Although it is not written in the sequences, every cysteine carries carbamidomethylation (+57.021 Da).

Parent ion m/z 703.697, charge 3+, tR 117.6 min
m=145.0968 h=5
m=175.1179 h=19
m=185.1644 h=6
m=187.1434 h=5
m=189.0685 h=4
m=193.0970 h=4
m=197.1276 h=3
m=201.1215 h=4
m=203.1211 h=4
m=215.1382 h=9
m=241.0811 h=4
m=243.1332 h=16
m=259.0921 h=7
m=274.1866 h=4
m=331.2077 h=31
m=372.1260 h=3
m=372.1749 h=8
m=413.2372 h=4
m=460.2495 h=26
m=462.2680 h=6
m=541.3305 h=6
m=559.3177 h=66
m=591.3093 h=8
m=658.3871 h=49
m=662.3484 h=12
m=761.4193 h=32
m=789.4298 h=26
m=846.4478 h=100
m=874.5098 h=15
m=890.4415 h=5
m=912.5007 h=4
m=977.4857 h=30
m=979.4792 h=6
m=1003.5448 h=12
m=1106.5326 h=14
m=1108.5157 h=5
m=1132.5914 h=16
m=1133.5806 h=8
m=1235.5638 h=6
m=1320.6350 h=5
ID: GYKLEAVLEEMGMVVEGVR (almost certain, 99%)
PTMs: none; Molecular formula: C92H153N23O29S2; Calculated mass: 2108.0646 Da; Intensity explained: 89%; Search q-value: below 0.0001; Source protein: Glycerol-3-phosphate dehydrogenase [NAD(P)+] (gpsA, A0ABM5LY45); Position in protein: 267-285; Precursor neutral mass: 2108.069 Da; Residues whose order the peaks leave open: G1-L4
Annotated peaks: y1 175.1179 | int. MG 189.0685 | a2 193.0970 | int. LE-CO 215.1382 | int. EE-H2O 241.0811 | int. LE 243.1332 | int. EE 259.0921 | y2 274.1866 | y3 331.2077 | int. LEE 372.1749 | int. LEAV 413.2372 | y4 460.2495 | b4 462.2680 | y5 559.3177 | b5 591.3093 | y6 658.3871 | b6 662.3484 | b7 761.4193 | y7 789.4298 | y8 846.4478 | b8 874.5098 | y9 977.4857 | b9 1003.5448 | y10 1106.5326 | b10 1132.5914 | y11 1235.5638 | b12 1320.6350

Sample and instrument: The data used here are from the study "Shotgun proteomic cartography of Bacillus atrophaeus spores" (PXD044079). Species of origin: Bacillus atrophaeus ATCC 9372. Conditions of this sample: strain: ATCC 9372; material: spores; extract: SDS-PAGE single band, trypsin digest. For digestion, trypsin was used. Source instrument: Q Exactive HF.